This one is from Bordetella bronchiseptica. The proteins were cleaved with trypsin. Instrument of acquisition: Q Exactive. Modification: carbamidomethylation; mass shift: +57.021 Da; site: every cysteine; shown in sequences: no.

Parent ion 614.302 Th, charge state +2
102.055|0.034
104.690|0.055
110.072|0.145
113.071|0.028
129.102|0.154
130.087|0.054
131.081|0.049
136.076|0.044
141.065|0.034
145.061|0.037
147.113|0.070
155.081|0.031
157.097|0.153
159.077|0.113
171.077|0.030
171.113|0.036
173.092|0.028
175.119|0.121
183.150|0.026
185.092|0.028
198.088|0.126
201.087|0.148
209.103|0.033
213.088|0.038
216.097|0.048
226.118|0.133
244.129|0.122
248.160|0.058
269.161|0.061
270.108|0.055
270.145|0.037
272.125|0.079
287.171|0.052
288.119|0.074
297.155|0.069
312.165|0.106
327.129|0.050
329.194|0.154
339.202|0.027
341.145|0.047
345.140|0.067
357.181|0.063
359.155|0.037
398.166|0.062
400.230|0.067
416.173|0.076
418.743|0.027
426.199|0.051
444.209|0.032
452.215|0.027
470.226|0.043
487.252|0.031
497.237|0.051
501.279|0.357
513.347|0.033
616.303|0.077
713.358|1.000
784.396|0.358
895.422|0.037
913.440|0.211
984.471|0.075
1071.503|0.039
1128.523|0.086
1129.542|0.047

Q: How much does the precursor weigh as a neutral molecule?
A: 1226.589 Da, the result of (m/z minus 1.00728) times 2.

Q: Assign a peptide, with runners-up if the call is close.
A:
1. VGSAEAPDTAPGR, 99%

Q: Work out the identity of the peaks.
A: 713.36 = y7 | 784.40 = y8 | 501.28 = y5 | 913.44 = y9 | 329.19 = y3 | 129.10 = a2 | 157.10 = b2 | 201.09 = internal-AE | 226.12 = b3-18 | 198.09 = internal-GSA-18 | 244.13 = b3 | 175.12 = y1 | 159.08 = internal-SA | 312.17 = y3-17 | 1128.52 = y12 | 272.13 = internal-AEA | 616.30 = y6 | 984.47 = y10 | 288.12 = internal-SAE | 297.16 = b4-18 | 345.14 = internal-GSAE | 400.23 = y4 | 357.18 = y7^2+ | 270.11 = internal-SAE-18 | 426.20 = b5-18 | 497.24 = b6-18 | 131.08 = internal-SA-28 | 216.10 = internal-GSA | 1071.50 = y11 | 213.09 = internal-PD | 895.42 = y9-18 | 359.16 = internal-SAEA | 145.06 = internal-GS | 270.15 = internal-TAP | 102.06 = imm. E | 141.07 = internal-SA-18 | 444.21 = b5 | 155.08 = internal-PG | 173.09 = internal-TA | 185.09 = internal-PD-28

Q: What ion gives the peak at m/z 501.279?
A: The ion at m/z 501.279 is y5, corresponding to the last 5 residues (TAPGR), charge 1+.

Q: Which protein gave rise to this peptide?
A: Oligopeptide transporter, OPT family (L490_3442, A0ABR4RJ00), residues 150 to 162.